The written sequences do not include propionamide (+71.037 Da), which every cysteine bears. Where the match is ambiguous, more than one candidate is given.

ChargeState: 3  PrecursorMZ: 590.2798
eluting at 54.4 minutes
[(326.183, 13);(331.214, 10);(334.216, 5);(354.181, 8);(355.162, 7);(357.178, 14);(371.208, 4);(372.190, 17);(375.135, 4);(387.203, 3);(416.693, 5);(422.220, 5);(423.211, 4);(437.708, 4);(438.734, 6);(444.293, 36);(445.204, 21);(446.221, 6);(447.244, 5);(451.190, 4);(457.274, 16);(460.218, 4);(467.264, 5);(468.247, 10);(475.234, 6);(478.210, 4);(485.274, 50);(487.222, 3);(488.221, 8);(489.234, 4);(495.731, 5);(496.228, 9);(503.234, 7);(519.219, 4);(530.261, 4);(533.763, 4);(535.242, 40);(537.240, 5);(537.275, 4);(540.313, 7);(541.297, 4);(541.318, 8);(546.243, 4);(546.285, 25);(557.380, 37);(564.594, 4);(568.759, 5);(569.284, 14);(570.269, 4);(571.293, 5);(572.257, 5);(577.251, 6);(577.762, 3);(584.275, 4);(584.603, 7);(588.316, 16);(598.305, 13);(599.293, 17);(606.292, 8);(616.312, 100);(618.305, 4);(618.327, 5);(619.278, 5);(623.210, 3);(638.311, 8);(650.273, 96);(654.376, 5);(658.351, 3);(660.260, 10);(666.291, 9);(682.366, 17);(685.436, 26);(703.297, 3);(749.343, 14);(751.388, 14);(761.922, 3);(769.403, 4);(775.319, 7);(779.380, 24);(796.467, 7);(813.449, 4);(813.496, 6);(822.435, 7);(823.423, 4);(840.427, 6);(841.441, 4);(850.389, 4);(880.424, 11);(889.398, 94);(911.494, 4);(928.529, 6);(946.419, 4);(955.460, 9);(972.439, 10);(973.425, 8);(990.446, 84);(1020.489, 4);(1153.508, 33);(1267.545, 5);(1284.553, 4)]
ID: KGADIMYTGT(-h2o)VDCWR, 70%
Precursor neutral mass: 1767.818 Da
Peak assignments:
535.24: y3
650.27: y4
749.34: y5
416.69: y6²⁺
889.40: y7
445.20: y7²⁺
990.45: y8
495.73: y8²⁺
1153.51: y9
577.25: y9²⁺
1284.55: y10
372.19: b4
485.27: b5
616.31: b6
779.38: b7
880.42: b8
1020.49: b10
972.44: y8-H2O
973.43: y8-NH3
487.22: y8-NH3²⁺
1267.55: y10-NH3
354.18: b4-H2O
355.16: b4-NH3
467.26: b5-H2O
468.25: b5-NH3
598.31: b6-H2O
599.29: b6-NH3
460.22: b9-H2O²⁺
588.32: a6
751.39: a7
584.28: parent-H2O³⁺
584.60: parent-NH3³⁺
357.18: int GADI

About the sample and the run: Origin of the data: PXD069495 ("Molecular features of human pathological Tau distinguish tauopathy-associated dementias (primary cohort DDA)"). Material from Homo sapiens was analysed. Conditions of this sample: material: cerebral cortex; clinical group: Alzheimer disease; extract: sarkosyl-insoluble fraction. Proteins were subjected to digestion with trypsin. The measurements were made on timsTOF Pro.